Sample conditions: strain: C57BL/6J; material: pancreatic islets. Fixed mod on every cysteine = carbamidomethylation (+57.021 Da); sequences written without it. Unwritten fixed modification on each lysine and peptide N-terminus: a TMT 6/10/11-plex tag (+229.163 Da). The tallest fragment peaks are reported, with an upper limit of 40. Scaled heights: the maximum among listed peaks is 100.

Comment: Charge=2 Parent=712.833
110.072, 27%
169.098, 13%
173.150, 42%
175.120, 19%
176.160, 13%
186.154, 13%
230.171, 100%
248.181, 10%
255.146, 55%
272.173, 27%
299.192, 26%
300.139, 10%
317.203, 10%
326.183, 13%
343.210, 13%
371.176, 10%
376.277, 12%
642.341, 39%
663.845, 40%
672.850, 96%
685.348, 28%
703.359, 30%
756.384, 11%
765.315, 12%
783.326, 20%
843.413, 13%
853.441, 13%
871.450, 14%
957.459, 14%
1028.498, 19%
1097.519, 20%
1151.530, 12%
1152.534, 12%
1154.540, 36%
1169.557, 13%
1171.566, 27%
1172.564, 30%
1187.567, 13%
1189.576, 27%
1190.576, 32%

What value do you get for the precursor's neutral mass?
Multiplying (m/z − 1.00728) by 2 gives a neutral mass of 1423.651 Da.

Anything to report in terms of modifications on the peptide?
Yes. Mods: phosphorylation on S1.

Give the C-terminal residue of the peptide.
Arginine (R)

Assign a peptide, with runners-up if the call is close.
S[Phospho]ANSNPAMAPR (prob. 0.99)

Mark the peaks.
cleaved tag = 230.171 | y2-NH3 = 255.146 | precursor-H3PO4++ = 663.845 | y6 = 642.341 | b5-H3PO4 = 685.348 | y2 = 272.173 | b5 = 783.326 | y10 = 1028.498 | y1 = 175.120 | y9 = 957.459 | b7-H3PO4 = 853.441 | y8 = 843.413 | y3-NH3 = 326.183 | y3 = 343.210 | b5-H2O = 765.315 | y7 = 756.384 | internal-PAM = 300.139 | internal-PAMA = 371.176

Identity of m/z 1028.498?
That's y10 at m/z 1028.498, in other words the last 10 residues (ANSNPAMAPR), charge 1+.

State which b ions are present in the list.
b5.